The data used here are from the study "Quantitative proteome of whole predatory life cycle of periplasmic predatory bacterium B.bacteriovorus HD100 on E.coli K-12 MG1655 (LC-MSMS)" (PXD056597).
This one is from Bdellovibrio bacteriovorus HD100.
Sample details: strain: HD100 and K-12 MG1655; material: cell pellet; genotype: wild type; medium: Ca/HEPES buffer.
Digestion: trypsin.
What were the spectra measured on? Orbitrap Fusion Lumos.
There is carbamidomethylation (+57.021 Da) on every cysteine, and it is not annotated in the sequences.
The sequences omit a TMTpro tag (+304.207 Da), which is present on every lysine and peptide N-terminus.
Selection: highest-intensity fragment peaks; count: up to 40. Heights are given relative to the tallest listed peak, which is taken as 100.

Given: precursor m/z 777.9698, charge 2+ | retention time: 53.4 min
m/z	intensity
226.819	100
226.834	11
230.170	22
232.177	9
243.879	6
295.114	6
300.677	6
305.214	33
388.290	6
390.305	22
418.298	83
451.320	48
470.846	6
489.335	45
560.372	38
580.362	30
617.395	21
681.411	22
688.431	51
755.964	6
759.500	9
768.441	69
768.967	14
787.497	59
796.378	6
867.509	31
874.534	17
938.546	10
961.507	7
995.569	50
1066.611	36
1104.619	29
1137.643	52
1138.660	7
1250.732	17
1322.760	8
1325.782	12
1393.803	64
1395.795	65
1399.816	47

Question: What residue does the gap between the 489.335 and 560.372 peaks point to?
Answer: Between the peaks lies a gap of 71.037, matching alanine (A), for which the residue mass is 71.037.

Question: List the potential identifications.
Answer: LAAGAVSTEK - 98%

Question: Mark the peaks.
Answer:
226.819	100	none
226.834	11	none
230.170	22	none
232.177	9	none
243.879	6	none
295.114	6	none
300.677	6	none
305.214	33	whole tag
388.290	6	none
390.305	22	a1
418.298	83	b1
451.320	48	y1
470.846	6	none
489.335	45	b2
560.372	38	b3
580.362	30	y2
617.395	21	b4
681.411	22	y3
688.431	51	b5
755.964	6	none
759.500	9	a6
768.441	69	y4
768.967	14	parent-H2O 2+
787.497	59	b6
796.378	6	none
867.509	31	y5
874.534	17	b7
938.546	10	y6
961.507	7	none
995.569	50	y7
1066.611	36	y8
1104.619	29	b9
1137.643	52	y9
1138.660	7	none
1250.732	17	none
1322.760	8	none
1325.782	12	none
1393.803	64	none
1395.795	65	none
1399.816	47	none